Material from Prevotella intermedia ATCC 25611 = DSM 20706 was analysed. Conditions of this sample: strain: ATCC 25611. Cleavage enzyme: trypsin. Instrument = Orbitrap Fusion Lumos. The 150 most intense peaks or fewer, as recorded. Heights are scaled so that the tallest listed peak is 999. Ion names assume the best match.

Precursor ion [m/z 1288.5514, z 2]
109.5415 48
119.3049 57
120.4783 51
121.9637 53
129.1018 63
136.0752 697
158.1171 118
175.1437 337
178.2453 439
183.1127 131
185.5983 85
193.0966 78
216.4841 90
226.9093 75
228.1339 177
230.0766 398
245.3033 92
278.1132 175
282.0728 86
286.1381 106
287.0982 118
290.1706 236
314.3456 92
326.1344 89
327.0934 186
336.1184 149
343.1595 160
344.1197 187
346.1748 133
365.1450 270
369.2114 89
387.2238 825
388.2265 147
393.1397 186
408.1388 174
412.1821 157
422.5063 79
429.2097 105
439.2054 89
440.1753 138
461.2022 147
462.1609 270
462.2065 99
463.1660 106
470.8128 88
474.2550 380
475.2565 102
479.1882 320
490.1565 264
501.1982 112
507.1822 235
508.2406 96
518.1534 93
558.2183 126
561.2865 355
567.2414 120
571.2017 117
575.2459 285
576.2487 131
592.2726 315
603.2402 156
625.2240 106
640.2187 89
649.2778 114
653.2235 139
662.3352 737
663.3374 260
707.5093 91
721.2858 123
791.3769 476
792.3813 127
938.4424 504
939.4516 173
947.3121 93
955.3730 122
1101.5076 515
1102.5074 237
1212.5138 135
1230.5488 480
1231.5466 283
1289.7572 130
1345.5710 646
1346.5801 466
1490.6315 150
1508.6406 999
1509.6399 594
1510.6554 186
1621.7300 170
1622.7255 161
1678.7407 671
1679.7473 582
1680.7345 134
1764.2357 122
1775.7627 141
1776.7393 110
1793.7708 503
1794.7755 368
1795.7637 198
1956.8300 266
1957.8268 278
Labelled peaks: no assignments
Potential peptides: unassigned